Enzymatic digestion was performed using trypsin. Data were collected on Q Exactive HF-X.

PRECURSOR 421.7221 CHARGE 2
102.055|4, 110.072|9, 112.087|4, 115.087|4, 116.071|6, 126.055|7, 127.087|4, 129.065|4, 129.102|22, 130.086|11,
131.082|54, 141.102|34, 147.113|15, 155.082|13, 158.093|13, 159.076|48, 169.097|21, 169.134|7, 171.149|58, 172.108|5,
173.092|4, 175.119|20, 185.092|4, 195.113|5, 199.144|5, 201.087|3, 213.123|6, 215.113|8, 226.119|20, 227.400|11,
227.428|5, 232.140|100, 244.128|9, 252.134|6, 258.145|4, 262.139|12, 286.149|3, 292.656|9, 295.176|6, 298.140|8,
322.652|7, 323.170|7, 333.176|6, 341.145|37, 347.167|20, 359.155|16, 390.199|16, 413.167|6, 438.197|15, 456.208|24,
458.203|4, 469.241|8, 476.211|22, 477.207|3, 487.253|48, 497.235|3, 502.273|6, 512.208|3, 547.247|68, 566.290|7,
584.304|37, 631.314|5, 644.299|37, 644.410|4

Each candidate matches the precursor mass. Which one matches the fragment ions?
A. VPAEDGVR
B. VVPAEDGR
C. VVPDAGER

(B)
b and y ions matched in the spectrum: 1 for A, 8 for B and 5 for C.

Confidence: secure, 99%
Peaks accounted for:
102.055 E immonium
112.087 R-NH3 immonium
158.093 y1-NH3
171.149 a2
175.119 y1
199.144 b2
215.113 y2-NH3
232.140 y2
298.140 PAE internal
322.652 y6(2+)
347.167 y3
413.167 PAED internal
458.203 y4-H2O
476.211 y4
547.247 y5
644.299 y6